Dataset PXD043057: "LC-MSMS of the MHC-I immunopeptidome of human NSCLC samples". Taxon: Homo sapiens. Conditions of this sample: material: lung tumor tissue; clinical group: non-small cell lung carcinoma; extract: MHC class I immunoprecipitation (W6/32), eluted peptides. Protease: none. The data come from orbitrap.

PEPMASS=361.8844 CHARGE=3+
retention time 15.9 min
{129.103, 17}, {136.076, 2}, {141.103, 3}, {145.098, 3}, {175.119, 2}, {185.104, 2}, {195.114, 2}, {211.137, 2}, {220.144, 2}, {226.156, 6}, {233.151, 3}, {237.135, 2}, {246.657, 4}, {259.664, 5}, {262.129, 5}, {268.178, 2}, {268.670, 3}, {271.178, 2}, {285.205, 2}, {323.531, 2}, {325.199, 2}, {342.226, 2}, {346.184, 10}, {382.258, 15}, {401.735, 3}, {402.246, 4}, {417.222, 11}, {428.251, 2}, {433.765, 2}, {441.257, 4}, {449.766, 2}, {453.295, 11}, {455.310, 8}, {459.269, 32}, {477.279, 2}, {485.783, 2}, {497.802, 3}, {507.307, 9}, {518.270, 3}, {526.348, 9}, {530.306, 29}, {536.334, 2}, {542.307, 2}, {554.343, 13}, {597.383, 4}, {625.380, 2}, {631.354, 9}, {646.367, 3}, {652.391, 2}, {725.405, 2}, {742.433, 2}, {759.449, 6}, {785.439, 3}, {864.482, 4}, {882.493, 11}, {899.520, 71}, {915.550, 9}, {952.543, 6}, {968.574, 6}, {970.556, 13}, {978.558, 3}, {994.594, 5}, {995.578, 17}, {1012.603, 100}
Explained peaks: 402.246 is y3, 459.269 is y4, 530.306 is y5, 631.354 is y6, 759.449 is y7, 915.550 is y8, 1012.603 is y9, 325.199 is b3, 453.295 is b4, 554.343 is b5, 625.380 is b6, 952.543 is b9, 271.178 is y2-NH3, 441.257 is y4-H2O, 449.766 is y8-NH3^2, 994.594 is y9-H2O, 995.578 is y9-NH3, 497.802 is y9-H2O^2, 536.334 is b5-H2O, 268.670 is b5-H2O^2, 141.103 is a2, 526.348 is a5, 597.383 is a6, 285.205 is RK internal, 382.258 is PRK internal
Top candidate: APRKTAGNRL (confidence 99%)
Modified residues: none
Elemental formula: C45H82N18O13
Theoretical neutral mass: 1082.6309 Da
Intensity explained: 55%
Bonds covered: 8 of 9
Protein: Vacuolar protein sorting-associated protein 72 homolog (VPS72, Q15906)
Protein's organism: Homo sapiens
Neutral mass: 1082.631 Da